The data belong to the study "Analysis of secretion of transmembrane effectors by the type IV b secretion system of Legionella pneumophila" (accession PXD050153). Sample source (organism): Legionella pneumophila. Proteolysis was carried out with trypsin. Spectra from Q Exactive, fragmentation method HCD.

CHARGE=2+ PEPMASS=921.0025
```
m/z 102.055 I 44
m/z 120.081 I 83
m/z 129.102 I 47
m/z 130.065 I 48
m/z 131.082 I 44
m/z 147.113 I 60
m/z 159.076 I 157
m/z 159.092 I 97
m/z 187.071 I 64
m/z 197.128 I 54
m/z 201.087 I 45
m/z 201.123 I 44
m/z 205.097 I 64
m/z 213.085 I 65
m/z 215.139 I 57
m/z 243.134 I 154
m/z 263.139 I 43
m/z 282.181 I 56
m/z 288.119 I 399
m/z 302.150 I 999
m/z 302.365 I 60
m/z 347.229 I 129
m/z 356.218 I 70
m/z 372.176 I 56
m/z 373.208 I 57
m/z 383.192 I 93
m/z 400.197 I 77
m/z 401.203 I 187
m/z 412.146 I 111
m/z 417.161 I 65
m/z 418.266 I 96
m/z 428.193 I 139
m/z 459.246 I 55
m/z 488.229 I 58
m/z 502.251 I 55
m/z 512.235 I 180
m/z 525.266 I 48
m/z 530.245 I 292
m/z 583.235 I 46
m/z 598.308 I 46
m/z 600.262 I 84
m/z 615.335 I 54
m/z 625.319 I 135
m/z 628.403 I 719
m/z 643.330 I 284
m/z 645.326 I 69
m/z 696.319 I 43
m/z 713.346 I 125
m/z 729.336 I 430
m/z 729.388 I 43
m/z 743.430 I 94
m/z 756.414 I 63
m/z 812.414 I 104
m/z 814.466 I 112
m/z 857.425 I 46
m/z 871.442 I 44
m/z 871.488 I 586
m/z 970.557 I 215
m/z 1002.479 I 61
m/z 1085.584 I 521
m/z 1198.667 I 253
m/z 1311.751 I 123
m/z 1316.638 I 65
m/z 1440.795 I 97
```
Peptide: SAEIELIDVGADPLASIK
Posterior probability: 0.70
Close rivals: SAEIELIDVGADPIASIK (0.30)
The I/L forms fit the peaks equally well.
Precursor neutral mass: 1839.990 Da
Fragment assignments (first sequence): 147.113 [y1 +K] | 347.229 [y3 +SI] | 418.266 [y4 +A] | 628.403 [y6 +PL] | 743.430 [y7 +D] | 814.466 [y8 +A] | 871.488 [y9 +G] | 970.557 [y10 +V] | 1085.584 [y11 +D] | 1198.667 [y12 +I] | 1311.751 [y13 +L] | 1440.795 [y14 +E] | 159.076 [b2 +SA] | 288.119 [b3 +E] | 401.203 [b4 +I] | 530.245 [b5 +E] | 643.330 [b6 +L] | 756.414 [b7 +I] | 871.442 [b8 +D] | 129.102 [y1-H2O] | 383.192 [b4-H2O] | 512.235 [b5-H2O] | 625.319 [b6-H2O] | 131.082 [a2] | 373.208 [a4] | 502.251 [a5] | 615.335 [a6] | 187.071 [int. AD] | 201.087 [int. AE] | 201.123 [int. SI] | 213.085 [int. DP] | 215.139 [int. EI-CO] | 243.134 [int. EI] | 282.181 [int. PLA] | 356.218 [int. IEL] | 372.176 [int. EIE] | 102.055 [Imm-E]